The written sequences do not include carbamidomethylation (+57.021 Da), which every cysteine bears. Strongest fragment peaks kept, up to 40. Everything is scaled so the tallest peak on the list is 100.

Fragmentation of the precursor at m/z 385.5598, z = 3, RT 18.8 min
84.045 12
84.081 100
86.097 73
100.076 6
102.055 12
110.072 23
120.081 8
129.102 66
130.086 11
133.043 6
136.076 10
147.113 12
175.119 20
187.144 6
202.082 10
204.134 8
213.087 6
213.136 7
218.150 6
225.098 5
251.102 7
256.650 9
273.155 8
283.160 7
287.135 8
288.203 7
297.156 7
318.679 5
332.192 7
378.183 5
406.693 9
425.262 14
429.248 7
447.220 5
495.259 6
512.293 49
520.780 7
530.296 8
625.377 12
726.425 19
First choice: KSGGVTISHLR
Chance of being right: 99%
Modified residues: none; Calculated monoisotopic mass: 1153.6568 Da; Precursor error: +0.7 ppm; Explained intensity: 61%; Cleavages seen: 7 of 10; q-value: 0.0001; Order not fixed by the main ion series: K1-G3, G4-V5
Assignments:
* 84.081 = imm(K-NH3)
* 86.097 = imm(L/I)
* 110.072 = imm(H)
* 175.119 = y1
* 202.082 = internal-SGG
* 213.136 = y3++
* 225.098 = internal-SH
* 256.650 = y4++
* 273.155 = b3
* 288.203 = y2
* 425.262 = y3
* 429.248 = b5
* 512.293 = y4
* 530.296 = b6
* 625.377 = y5
* 726.425 = y6

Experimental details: Organism of origin: Moorella thermoacetica ATCC 39073. Spores lysed by bead beating, proteins given a short SDS-PAGE migration and in-gel trypsin digestion; nanoLC C18 75-min gradient on a Q Exactive Plus, data-dependent HCD, label-free spectral counting. Sample conditions: strain: ATCC 39073; material: spores; treatment: sporulation at 55 °C; medium: meat liver agar; extract: total spore protein extract. For digestion, trypsin was used. Fragment spectra were generated by HCD and measured on Exactive Plus.